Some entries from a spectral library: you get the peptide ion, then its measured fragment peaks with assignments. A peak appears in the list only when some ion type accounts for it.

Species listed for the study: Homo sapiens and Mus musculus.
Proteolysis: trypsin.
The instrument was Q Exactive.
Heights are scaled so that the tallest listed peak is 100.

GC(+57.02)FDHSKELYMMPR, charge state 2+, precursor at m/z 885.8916
175.118 ... 20 [y1]
218.059 ... 36 [b2]
225.098 ... 17 [int. HS]
255.143 ... 21 [y2-NH3]
272.170 ... 33 [y2]
403.210 ... 25 [y3]
534.248 ... 19 [y4]
589.219 ... 39 [a5]
617.209 ... 36 [b5]
637.313 ... 27 [y10-H2O 2+]
646.316 ... 65 [y10 2+]
697.315 ... 34 [y5]
703.822 ... 24 [y11 2+]
704.236 ... 21 [b6]
768.350 ... 12 [y12-H2O 2+]
777.361 ... 26 [y12 2+]
810.398 ... 38 [y6]
832.328 ... 11 [b7]
857.372 ... 12 [y13 2+]
876.881 ... 49 [parent-H2O 2+]
877.382 ... 69 [parent-NH3 2+]
939.447 ... 48 [y7]
943.357 ... 11 [b8-H2O]
961.381 ... 12 [b8]
1067.530 ... 52 [y8]
1154.570 ... 100 [y9]
1291.609 ... 26 [y10]
1368.573 ... 15 [b11]
1406.646 ... 12 [y11]
Assignment confidence: 0.99

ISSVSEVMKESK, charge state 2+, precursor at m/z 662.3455
129.102 ... 34 [y1-H2O]
130.086 ... 11 [y1-NH3]
147.113 ... 18 [y1]
159.113 ... 27 [int. SV-CO]
173.128 ... 34 [a2]
183.113 ... 13 [b2-H2O]
187.107 ... 11 [int. SV]
201.123 ... 28 [b2]
234.144 ... 29 [y2]
270.144 ... 59 [b3-H2O]
288.155 ... 11 [b3]
316.151 ... 9 [int. VSE]
345.176 ... 8 [y3-H2O]
363.187 ... 9 [y3]
369.214 ... 12 [b4-H2O]
469.237 ... 14 [y8 2+]
491.278 ... 15 [y4]
553.280 ... 11 [y10-H2O 2+]
562.287 ... 25 [y10 2+]
605.803 ... 48 [y11 2+]
622.322 ... 25 [y5]
721.389 ... 23 [y6]
850.432 ... 20 [y7]
937.465 ... 100 [y8]
1036.534 ... 20 [y9]
1123.565 ... 38 [y10]
1210.597 ... 33 [y11]
Assignment confidence: 0.99

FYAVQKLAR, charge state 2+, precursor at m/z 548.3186
84.045 ... 13 [Imm-Q-NH3]
84.081 ... 30 [Imm-K-NH3]
86.097 ... 79 [Imm-L/I]
101.071 ... 11 [Imm-Q]
120.081 ... 71 [Imm-F]
136.075 ... 59 [Imm-Y]
175.118 ... 30 [y1]
283.143 ... 100 [a2]
311.138 ... 57 [b2]
357.734 ... 9 [y6 2+]
359.238 ... 13 [y3]
382.174 ... 31 [b3]
393.252 ... 42 [y7 2+]
474.784 ... 41 [y8 2+]
487.334 ... 25 [y4]
615.394 ... 46 [y5]
714.461 ... 47 [y6]
785.498 ... 95 [y7]
948.556 ... 10 [y8]
Assignment confidence: 0.99